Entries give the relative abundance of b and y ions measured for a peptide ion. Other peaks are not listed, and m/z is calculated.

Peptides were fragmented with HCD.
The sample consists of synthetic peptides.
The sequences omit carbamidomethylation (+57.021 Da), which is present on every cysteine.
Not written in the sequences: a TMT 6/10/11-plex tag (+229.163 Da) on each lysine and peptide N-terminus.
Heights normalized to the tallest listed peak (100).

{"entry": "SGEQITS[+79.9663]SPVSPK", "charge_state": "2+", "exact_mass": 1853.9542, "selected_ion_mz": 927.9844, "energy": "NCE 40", "mz": [317.202, 374.224, 376.276, 473.328, 503.266, 560.361, 631.325, 744.409, 756.482, 843.514, 845.457], "abundance": [16, 8, 39, 100, 42, 39, 65, 27, 20, 6, 8], "annotation": ["b1", "b2", "y1", "y2", "b3", "y3", "b4", "b5", "y5", "y6", "b6"]}

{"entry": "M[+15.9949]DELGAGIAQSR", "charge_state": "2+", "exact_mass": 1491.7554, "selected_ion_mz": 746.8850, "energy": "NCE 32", "mz": [175.119, 262.151, 377.206, 461.247, 492.233, 621.275, 631.352, 702.389, 734.359, 759.411, 791.381, 862.418, 872.495, 919.439, 1001.537, 1032.523, 1103.560, 1116.564], "abundance": [40, 10, 20, 20, 40, 20, 20, 10, 20, 60, 10, 10, 60, 40, 100, 20, 20, 50], "annotation": ["y1", "y2", "b1", "y4", "b2", "b3", "y6", "y7", "b4", "y8", "b5", "b6", "y9", "b7", "y10", "b8", "b9", "y11"]}

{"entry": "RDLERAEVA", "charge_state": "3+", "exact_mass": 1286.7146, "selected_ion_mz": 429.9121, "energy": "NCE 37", "mz": [189.123, 193.639, 251.153, 307.695, 372.216, 386.271, 450.267, 485.785, 501.298, 545.304, 550.307, 674.347, 743.425, 787.431, 902.458], "abundance": [22, 30, 100, 11, 38, 5, 11, 11, 3, 16, 35, 8, 8, 27, 11], "annotation": ["y2", "b1²⁺", "b2²⁺", "b3²⁺", "b4²⁺", "b1", "b5²⁺", "b6²⁺", "b2", "y5", "b7²⁺", "y6", "b4", "y7", "y8"]}

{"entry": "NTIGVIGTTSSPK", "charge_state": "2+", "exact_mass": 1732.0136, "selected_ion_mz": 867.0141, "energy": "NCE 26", "mz": [344.213, 376.276, 445.261, 473.328, 558.345, 560.361, 615.366, 647.393, 714.435, 748.440, 827.519, 849.488, 884.540, 906.509, 985.588, 1019.593, 1086.636, 1118.662, 1173.668, 1175.683, 1260.700, 1288.767, 1389.815], "abundance": [26, 8, 38, 100, 62, 23, 26, 15, 67, 18, 67, 23, 13, 74, 10, 41, 5, 8, 5, 36, 15, 10, 5], "annotation": ["b1", "y1", "b2", "y2", "b3", "y3", "b4", "y4", "b5", "y5", "b6", "y6", "b7", "y7", "b8", "y8", "b9", "y9", "b10", "y10", "b11", "y11", "y12"]}